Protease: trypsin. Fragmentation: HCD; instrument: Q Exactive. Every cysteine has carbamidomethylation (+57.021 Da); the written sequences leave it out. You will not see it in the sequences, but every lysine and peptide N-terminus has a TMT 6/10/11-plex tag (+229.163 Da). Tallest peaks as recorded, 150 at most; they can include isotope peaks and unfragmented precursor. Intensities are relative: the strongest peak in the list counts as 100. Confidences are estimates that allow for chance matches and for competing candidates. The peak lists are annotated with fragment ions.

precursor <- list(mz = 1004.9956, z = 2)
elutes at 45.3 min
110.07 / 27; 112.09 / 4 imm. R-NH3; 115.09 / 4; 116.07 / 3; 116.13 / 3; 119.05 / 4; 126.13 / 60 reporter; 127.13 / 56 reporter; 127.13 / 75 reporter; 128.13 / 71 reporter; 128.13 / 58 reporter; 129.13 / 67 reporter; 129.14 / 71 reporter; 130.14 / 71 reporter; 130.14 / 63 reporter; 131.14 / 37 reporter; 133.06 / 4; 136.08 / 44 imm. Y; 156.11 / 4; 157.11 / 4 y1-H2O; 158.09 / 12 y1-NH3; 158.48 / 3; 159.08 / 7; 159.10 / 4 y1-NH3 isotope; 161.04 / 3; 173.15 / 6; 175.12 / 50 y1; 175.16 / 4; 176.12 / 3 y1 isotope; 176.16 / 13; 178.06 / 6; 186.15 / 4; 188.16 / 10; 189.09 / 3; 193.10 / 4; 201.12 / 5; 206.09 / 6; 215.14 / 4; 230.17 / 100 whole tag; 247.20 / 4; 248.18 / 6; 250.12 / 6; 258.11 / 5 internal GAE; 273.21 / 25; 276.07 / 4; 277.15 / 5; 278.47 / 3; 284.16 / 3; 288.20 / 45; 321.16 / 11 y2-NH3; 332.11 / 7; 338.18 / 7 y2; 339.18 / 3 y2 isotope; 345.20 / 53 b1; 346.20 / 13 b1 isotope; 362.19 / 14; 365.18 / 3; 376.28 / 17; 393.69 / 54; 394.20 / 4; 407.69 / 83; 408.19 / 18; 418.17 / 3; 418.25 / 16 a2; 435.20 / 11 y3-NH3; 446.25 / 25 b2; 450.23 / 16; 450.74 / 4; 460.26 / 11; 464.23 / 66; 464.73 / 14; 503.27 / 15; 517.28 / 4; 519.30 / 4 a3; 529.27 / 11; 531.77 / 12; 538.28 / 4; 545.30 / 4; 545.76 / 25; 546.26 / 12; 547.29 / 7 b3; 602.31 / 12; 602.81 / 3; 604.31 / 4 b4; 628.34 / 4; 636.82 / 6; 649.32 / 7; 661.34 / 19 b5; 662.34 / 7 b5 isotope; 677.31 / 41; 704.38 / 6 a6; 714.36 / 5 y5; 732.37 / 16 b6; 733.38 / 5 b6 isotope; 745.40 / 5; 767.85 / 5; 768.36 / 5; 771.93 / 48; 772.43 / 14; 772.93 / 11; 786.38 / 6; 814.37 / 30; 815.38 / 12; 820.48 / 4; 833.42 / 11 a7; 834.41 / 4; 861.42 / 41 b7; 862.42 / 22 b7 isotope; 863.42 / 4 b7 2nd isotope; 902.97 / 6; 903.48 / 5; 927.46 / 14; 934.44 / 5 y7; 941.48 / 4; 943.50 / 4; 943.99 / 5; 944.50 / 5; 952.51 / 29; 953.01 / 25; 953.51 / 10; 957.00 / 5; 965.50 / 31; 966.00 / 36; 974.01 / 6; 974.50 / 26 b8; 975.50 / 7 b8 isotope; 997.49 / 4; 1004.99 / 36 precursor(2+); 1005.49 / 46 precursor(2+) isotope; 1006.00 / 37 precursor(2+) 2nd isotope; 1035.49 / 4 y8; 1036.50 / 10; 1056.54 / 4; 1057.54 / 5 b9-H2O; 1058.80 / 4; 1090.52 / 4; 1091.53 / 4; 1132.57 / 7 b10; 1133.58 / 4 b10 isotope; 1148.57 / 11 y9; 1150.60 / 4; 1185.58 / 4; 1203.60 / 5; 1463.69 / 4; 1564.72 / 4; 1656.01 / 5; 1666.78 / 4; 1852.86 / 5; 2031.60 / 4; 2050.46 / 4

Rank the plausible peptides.
DTTGGAEITGYYVNYR
Probability correct: 99%

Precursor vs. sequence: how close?
The calculated m/z is 1004.9943, so the error is +1.3 ppm.

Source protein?
Myomesin-1 (Myom1, Q62234), residues 940 to 955.

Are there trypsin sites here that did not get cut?
None present.

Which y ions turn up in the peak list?
y1, y2, y5, y7, y8 and y9.